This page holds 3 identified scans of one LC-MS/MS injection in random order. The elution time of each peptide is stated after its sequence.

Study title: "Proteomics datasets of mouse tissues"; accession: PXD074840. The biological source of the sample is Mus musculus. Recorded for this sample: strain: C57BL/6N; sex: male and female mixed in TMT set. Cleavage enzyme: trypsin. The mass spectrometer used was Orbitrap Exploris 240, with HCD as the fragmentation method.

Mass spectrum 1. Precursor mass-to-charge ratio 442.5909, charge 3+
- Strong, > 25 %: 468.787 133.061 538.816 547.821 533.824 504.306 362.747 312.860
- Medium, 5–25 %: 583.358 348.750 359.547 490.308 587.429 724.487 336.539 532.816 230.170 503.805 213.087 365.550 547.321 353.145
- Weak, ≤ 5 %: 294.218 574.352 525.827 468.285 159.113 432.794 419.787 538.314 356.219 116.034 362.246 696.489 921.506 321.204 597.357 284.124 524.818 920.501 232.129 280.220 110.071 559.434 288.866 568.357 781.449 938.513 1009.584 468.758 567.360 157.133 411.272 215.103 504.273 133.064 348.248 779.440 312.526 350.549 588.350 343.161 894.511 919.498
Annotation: 133.061 = y1 +N | 232.129 = y2 +V | 587.429 = b1 +[TMT6plex]-K[TMT6plex] | 294.218 = b1^2 | 724.487 = b2 +H | 362.747 = b2^2 | 411.272 = b3^2 +P | 468.787 = b4^2 +D | 504.306 = b5^2 +A | 547.821 = b6^2 +S | 597.357 = b7^2 +V | 116.034 = y1-NH3 | 215.103 = y2-NH3 | 538.816 = b6-H2O^2 | 588.350 = b7-H2O^2 | 559.434 = a1 | 696.489 = a2 | 213.087 = PD internal | 284.124 = PDA internal | 110.071 = immonium H | 230.170 = intact tag
Leading candidate: [TMT6plex]-K[TMT6plex]HPDASVN [secure, 99%]
Recorded at 17.5 min

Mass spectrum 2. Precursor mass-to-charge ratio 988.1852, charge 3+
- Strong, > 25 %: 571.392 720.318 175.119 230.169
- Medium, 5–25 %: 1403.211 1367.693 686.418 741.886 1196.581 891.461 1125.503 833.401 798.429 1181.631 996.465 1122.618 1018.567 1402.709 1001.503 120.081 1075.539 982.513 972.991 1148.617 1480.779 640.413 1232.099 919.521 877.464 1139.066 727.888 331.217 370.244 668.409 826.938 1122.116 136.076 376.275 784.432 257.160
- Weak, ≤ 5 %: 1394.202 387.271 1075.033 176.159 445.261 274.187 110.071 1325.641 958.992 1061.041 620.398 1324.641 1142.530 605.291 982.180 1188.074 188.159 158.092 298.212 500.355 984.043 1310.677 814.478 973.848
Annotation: 175.119 = y1 +R | 274.187 = y2 +V | 387.271 = y3 +L | 500.355 = y4 +I | 571.392 = y5 +A | 686.418 = y6 +N[Deamidated] | 814.478 = y7 +Q | 1018.567 = y9 +GF | 1181.631 = y10 +Y | 1310.677 = y11 +E | 1367.693 = y12 +G | 1480.779 = y13 +L | 919.521 = y14^2 +K[TMT6plex] | 984.043 = y15^2 +E | 1122.116 = y17^2 +LY | 331.217 = b1 +[TMT6plex]-T | 445.261 = b2 +N | 605.291 = b3 +C[Carbamidomethyl] | 720.318 = b4 +D | 833.401 = b5 +L | 996.465 = b6 +Y | 1125.503 = b7 +E | 741.886 = b8^2 +K[TMT6plex] | 798.429 = b9^2 +L | 826.938 = b10^2 +G | 891.461 = b11^2 +E | 972.991 = b12^2 +Y | 1001.503 = b13^2 +G | 1075.033 = b14^2 +F | 1139.066 = b15^2 +Q | 1196.581 = b16^2 +N[Deamidated] | 1232.099 = b17^2 +A | 158.092 = y1-NH3 | 257.160 = y2-NH3 | 370.244 = y3-NH3 | 1188.074 = b16-NH3^2 | 982.180 = prec-H2O^3 | 982.513 = prec-NH3^3 | 298.212 = AIL internal | 120.081 = immonium F | 136.076 = immonium Y | 230.169 = intact tag | 1075.539 = b14^2 13C | 1122.618 = y17^2 13C
Leading candidate: [TMT6plex]-TNC[Carbamidomethyl]DLYEK[TMT6plex]LGEYGFQN[Deamidated]AILVR [secure, 99%]
Recorded at 67.1 min

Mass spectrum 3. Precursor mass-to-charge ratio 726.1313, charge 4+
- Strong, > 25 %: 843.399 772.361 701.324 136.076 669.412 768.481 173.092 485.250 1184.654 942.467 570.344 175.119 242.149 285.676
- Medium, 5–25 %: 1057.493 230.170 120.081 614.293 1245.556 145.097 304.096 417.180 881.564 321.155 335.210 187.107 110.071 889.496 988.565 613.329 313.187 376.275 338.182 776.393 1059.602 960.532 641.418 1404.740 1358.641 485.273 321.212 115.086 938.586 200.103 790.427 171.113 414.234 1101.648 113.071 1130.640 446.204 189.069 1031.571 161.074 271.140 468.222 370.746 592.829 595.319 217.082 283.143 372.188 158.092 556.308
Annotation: 175.119 = y1 +R | 338.182 = y2 +Y | 485.250 = y3 +F | 614.293 = y4 +E | 701.324 = y5 +S | 772.361 = y6 +A | 843.399 = y7 +A | 942.467 = y8 +V | 1057.493 = y9 +D | 1245.556 = y11 +GM | 1358.641 = y12 +I | 173.092 = b2 +TA | 414.234 = b4 +IQ | 485.273 = b5 +A | 556.308 = b6 +A | 613.329 = b7 +G | 776.393 = b8 +Y | 158.092 = y1-NH3 | 321.155 = y2-NH3 | 468.222 = y3-NH3 | 595.319 = b7-H2O | 145.097 = a2 | 161.074 = GM-CO internal | 171.113 = IG internal | 189.069 = GM internal | 200.103 = QA internal | 217.082 = SE internal | 242.149 = IQ internal | 271.140 = QAA internal | 304.096 = GMD internal | 313.187 = AIQ internal | 417.180 = IGMD internal | 570.344 = PDK[TMT6plex] internal | 669.412 = PDK[TMT6plex]V internal | 768.481 = PDK[TMT6plex]VV internal | 881.564 = PDK[TMT6plex]VVI internal | 120.081 = immonium F | 136.076 = immonium Y | 230.170 = intact tag
Leading candidate: TAIQAAGYPDK[TMT6plex]VVIGMDVAASEFYR [secure, 99%]
Recorded at 70.6 min